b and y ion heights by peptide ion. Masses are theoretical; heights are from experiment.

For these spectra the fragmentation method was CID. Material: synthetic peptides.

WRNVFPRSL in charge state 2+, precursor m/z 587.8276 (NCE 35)
219.1339 <4> "y2",
236.6475 <9> "y4++",
310.1818 <9> "y5++",
343.1877 <30> "b2",
352.1874 <9> "b5++",
359.7159 <9> "y6++",
375.2350 <4> "y3",
400.7137 <9> "b6++",
457.2306 <70> "b3",
472.2878 <48> "y4",
478.7643 <61> "b7++",
494.7880 <9> "y8++",
522.2803 <100> "b8++",
556.2991 <35> "b4",
619.3562 <35> "y5",
703.3674 <74> "b5",
718.4246 <13> "y6",
832.4676 <61> "y7"

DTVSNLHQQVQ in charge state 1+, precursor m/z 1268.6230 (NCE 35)
630.3093 <3> "b6",
639.3209 <11> "y5",
752.4050 <3> "y6",
767.3682 <17> "b7",
866.4479 <2> "y7",
895.4268 <30> "b8",
953.4799 <9> "y8",
1023.4854 <45> "b9",
1052.5483 <3> "y9",
1122.5538 <100> "b10",
1153.5961 <26> "y10"

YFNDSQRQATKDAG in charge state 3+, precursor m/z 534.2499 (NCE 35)
311.1390 <8> "b2",
423.7250 <2> "y8++",
425.1819 <1> "b3",
456.2039 <3> "b7++",
487.7543 <2> "y9++",
491.2460 <5> "y5",
520.2332 <2> "b8++",
555.7518 <2> "b9++",
562.2831 <2> "y6",
588.7838 <10> "y11++",
645.8053 <100> "y12++",
670.3231 <2> "b11++",
719.3395 <19> "y13++",
727.8366 <1> "b12++",
763.3552 <2> "b13++"

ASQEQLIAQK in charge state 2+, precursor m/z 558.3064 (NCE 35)
275.1714 <16> "y2",
287.1350 <5> "b3",
346.2085 <100> "y3",
350.7213 <2> "y6++",
415.2425 <7> "y7++",
416.1776 <10> "b4",
459.2926 <31> "y4",
479.2718 <23> "y8++",
522.7878 <19> "y9++",
544.2361 <17> "b5",
572.3766 <19> "y5",
657.3203 <27> "b6",
700.4352 <23> "y6",
770.4043 <71> "b7",
829.4778 <30> "y7",
841.4414 <23> "b8",
957.5364 <2> "y8",
969.5000 <22> "b9"

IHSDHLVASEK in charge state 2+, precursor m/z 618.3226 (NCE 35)
251.1503 <28> "b2",
338.1823 <4> "b3",
363.1874 <5> "y3",
434.2245 <11> "y4",
437.2325 <1> "b8++",
453.2092 <6> "b4",
493.2511 <3> "y9++",
533.2930 <6> "y5",
545.2698 <3> "b10++",
561.7805 <60> "y10++",
590.2681 <4> "b5",
646.3770 <5> "y6",
703.3522 <5> "b6",
783.4359 <17> "y7",
802.4206 <13> "b7",
873.4577 <7> "b8",
898.4629 <14> "y8",
960.4897 <3> "b9",
985.4949 <100> "y9",
1089.5323 <7> "b10"

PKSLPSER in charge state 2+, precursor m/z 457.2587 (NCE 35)
175.1190 <6> "y1",
226.1550 <36> "b2",
313.1870 <5> "b3",
391.1936 <3> "y3",
408.7323 <20> "y7++",
426.2711 <17> "b4",
488.2463 <35> "y4",
601.3304 <14> "y5",
688.3624 <100> "y6",
739.3985 <7> "b7",
816.4574 <4> "y7"